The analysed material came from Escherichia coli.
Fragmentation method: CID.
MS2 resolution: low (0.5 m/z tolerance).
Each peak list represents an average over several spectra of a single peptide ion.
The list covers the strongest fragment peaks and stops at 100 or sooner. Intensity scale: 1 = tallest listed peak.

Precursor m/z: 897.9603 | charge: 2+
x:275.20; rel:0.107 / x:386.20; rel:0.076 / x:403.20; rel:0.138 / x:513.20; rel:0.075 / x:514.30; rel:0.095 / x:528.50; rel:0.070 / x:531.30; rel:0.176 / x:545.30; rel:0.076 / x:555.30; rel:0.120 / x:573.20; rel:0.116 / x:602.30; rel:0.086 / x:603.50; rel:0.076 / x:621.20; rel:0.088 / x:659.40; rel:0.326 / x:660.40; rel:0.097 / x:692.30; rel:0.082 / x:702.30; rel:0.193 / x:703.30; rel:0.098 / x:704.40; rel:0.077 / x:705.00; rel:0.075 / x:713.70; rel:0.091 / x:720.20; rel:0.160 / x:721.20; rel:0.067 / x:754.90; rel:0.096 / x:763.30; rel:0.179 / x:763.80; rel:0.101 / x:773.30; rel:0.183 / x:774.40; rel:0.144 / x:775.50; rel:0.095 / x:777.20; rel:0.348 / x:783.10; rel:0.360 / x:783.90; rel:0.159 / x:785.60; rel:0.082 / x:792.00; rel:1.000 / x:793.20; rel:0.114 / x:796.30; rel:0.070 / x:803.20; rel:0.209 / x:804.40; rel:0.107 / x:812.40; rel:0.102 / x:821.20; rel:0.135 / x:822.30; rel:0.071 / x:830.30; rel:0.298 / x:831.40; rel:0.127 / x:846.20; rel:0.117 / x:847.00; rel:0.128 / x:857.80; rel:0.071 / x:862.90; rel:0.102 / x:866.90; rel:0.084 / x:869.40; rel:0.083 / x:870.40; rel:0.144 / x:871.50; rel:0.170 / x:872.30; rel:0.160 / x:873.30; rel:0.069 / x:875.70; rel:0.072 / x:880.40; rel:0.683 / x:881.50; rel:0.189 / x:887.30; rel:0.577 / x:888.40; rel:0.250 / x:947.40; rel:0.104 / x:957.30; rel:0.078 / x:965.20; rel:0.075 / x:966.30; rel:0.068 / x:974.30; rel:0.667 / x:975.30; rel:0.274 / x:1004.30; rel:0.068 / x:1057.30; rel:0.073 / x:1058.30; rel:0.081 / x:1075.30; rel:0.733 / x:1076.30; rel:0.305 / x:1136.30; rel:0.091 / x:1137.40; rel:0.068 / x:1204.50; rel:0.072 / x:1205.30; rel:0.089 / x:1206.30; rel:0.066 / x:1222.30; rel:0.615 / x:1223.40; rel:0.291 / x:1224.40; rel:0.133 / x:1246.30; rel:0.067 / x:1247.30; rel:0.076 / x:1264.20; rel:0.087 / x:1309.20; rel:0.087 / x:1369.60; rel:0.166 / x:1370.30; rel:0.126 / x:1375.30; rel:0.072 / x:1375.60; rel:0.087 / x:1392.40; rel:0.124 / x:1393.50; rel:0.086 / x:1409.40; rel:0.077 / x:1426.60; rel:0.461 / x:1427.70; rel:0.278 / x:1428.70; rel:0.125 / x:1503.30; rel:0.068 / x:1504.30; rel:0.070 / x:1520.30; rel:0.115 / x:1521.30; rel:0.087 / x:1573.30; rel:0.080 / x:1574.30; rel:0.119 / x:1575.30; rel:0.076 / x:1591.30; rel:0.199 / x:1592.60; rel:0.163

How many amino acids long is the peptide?
Residue count: 19.

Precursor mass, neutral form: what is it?
1793.906 Da, calculated as (m/z − 1.00728) × 2.

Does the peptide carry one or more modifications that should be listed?
The answer is no.

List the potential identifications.
LVGVGFFTSGGNGAQQAGK (confidence 99%)

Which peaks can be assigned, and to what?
{"y3": 275.20, "y4-NH3": 386.20, "y4": 403.20, "y5-H2O": 513.20, "y5": 531.30, "a6": 545.30, "b6-H2O": 555.30, "b6": 573.20, "y6": 602.30, "y7": 659.40, "y7 isotope": 660.40, "a7": 692.30, "b7-H2O": 702.30, "b7-H2O isotope": 703.30, "y15^2": 713.70, "b7": 720.20, "b7 isotope": 721.20, "y16^2": 763.30, "y8": 773.30, "y17^2": 792.00, "b8-H2O": 803.20, "b8": 821.20, "b8 isotope": 822.30, "y9": 830.30, "y9 isotope": 831.40, "y10-NH3": 870.40, "y10": 887.30, "y10 isotope": 888.40, "b10-H2O": 947.40, "y11-NH3": 957.30, "y11": 974.30, "y11 isotope": 975.30, "b11-H2O": 1004.30, "y12-H2O": 1057.30, "y12-NH3": 1058.30, "y12": 1075.30, "y12 isotope": 1076.30, "b12": 1136.30, "b12 isotope": 1137.40, "y13-H2O": 1204.50, "y13": 1222.30, "y13 isotope": 1223.40, "y14": 1369.60, "b15-NH3": 1375.60, "b15": 1392.40, "b15 isotope": 1393.50, "y15-NH3": 1409.40, "y15": 1426.60, "y15 isotope": 1427.70}

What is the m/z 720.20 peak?
The peak at m/z 720.20 comes from b7, that is, the first 7 residues (LVGVGFF), charge 1+.

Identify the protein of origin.
Autoinducer 2-binding protein LsrB (lsrB, P76142), residues 36 to 54.

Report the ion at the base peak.
The peak at m/z 792.00 is assigned to y17^2, which represents the last 17 residues (GVGFFTSGGNGAQQAGK), charge 2+.

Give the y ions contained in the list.
y3, y4, y5, y6, y7, y8, y9, y10, y11, y12, y13, y14, y15, y16 and y17.